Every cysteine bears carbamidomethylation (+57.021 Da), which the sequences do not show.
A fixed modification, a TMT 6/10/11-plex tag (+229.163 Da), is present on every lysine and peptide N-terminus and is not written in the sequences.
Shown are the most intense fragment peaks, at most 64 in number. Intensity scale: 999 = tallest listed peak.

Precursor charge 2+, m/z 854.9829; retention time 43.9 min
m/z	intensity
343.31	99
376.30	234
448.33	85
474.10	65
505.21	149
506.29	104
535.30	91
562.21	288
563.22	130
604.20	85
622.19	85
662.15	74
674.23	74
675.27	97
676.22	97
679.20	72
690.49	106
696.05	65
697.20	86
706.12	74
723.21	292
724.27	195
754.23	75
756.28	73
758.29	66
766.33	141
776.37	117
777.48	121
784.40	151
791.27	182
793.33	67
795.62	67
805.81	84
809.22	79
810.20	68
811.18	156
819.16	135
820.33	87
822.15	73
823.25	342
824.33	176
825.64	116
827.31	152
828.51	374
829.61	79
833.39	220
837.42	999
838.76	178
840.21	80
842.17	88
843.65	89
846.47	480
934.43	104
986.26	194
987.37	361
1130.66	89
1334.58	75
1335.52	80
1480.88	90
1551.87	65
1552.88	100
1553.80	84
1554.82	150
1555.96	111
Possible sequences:
1) SMSSTPLTIGEK, firm
Modified residues: only the fixed ones
Precursor error: +1.7 ppm
Bond coverage: 8 of 11
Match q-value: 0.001
Observed mass: 1707.951 Da
Peptide ends: one end was not made by the enzyme
Stretches of unproven order: S1-S4
Peak labels: [(723.21, "b5"), (562.21, "y3"), (376.30, "y1"), (505.21, "y2"), (563.22, "y3 13C"), (776.37, "y5"), (675.27, "y4"), (535.30, "b3 or y8-H2O^2"), (820.33, "b6"), (604.20, "b4-H2O"), (622.19, "b4"), (758.29, "y5-H2O")]

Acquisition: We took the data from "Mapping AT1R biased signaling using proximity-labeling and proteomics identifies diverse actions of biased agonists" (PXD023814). Source organism: Homo sapiens. Sample details: material: cells (streptavidin-enriched proximity-labeled proteins); genotype: doxycycline-inducible AT1R-APEX overexpression; extract: biotin-streptavidin enrichment; method: TMT multiplexed labeling, Orbitrap. The peptides result from digestion with trypsin. The data were collected using CID fragmentation. MS2 resolution: low (0.5 m/z tolerance).